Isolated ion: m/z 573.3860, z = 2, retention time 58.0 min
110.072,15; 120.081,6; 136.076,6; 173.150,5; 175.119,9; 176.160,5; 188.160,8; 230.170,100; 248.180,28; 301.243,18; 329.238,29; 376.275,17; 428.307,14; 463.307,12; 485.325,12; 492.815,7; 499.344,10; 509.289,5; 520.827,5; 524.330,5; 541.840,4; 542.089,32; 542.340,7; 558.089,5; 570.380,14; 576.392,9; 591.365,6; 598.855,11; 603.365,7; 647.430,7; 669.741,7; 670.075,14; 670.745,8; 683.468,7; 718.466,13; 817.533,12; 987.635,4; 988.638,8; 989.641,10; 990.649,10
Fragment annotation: 376.275 = y1 +K[TMT6plex]; 463.307 = y2 +S; 576.392 = y3 +L; 647.430 = y4 +A; 718.466 = y5 +A; 817.533 = y6 +V; 329.238 = b1 +[TMT6plex]-V; 428.307 = b2 +V; 499.344 = b3 +A; 570.380 = b4 +A; 683.468 = b5 +L; 301.243 = a1; 230.170 = cleaved tag
Rank 1: [TMT6plex]-VVAALSK[TMT6plex] (almost certain, 99%)
Modifications: a TMT 6/10/11-plex tag on the N-terminus and a TMT 6/10/11-plex tag on K7; Chemical formula: C47[13C]8H98N10[15N]2O13; Monoisotopic mass: 1144.7585 Da; Error: -1.0 ppm; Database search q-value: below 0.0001; Protein: Kinetochore-associated protein 1 (Kntc1, Q8C3Y4); Residues: 1080-1086; Measured neutral mass: 1144.757 Da; Order not fixed by the main ion series: none

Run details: The sample was prepared from Mus musculus. Conditions of this sample: material: CD4+ T cell blasts; extract: streptavidin affinity purification; mixed: p110δ-AviTag vs control pull-down, unstimulated vs TCR-stimulated. Cleaved with trypsin. Note that the data were acquired on Q Exactive Plus with HCD fragmentation.